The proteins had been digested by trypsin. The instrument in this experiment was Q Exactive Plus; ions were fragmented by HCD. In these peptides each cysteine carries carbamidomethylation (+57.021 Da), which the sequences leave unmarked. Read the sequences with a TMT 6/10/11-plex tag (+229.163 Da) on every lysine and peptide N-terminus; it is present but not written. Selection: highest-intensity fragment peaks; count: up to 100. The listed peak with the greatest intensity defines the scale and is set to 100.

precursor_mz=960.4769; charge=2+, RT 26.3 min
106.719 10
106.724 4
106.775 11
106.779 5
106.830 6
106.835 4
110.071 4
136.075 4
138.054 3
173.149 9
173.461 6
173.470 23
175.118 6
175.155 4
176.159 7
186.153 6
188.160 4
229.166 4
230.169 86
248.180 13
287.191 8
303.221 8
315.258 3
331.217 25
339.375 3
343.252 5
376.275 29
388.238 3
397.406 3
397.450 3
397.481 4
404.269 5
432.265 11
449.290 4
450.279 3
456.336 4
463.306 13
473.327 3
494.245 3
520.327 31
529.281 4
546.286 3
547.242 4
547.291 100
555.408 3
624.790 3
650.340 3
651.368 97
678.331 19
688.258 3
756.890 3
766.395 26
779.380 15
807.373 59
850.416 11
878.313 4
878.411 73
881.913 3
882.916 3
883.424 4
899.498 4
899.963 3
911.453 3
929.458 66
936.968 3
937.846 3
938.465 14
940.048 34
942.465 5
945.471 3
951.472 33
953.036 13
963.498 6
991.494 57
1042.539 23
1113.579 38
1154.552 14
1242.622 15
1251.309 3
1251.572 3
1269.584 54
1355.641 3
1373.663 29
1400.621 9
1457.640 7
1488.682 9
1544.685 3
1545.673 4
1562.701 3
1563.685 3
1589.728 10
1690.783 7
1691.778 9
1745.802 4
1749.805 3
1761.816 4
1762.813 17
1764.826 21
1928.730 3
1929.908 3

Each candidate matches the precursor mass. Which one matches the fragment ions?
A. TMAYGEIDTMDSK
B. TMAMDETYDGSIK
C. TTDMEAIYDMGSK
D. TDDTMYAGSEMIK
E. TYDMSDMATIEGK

Answer C: TTDMEAIYDMGSK. Matched b and y ions by option: 6 for A, 4 for B, 24 for C, 4 for D and 5 for E.

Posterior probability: 0.99
Fragment ions:
136.075,imm(Y)
230.169,whole tag
303.221,a1
331.217,b1
376.275,y1
404.269,a2
432.265,b2
463.306,y2
520.327,y3
529.281,b3-H2O
547.291,b3
650.340,a4
651.368,y4
678.331,b4
766.395,y5
779.380,a5
807.373,b5
850.416,a6
878.411,b6
911.453,y6-H2O
929.458,y6
951.472,prec-H2O++
963.498,a7
991.494,b7
1042.539,y7
1113.579,y8
1154.552,b8
1242.622,y9
1251.572,b9-H2O
1269.584,b9
1355.641,y10-H2O
1373.663,y10
1400.621,b10
1457.640,b11
1488.682,y11
1544.685,b12
1589.728,y12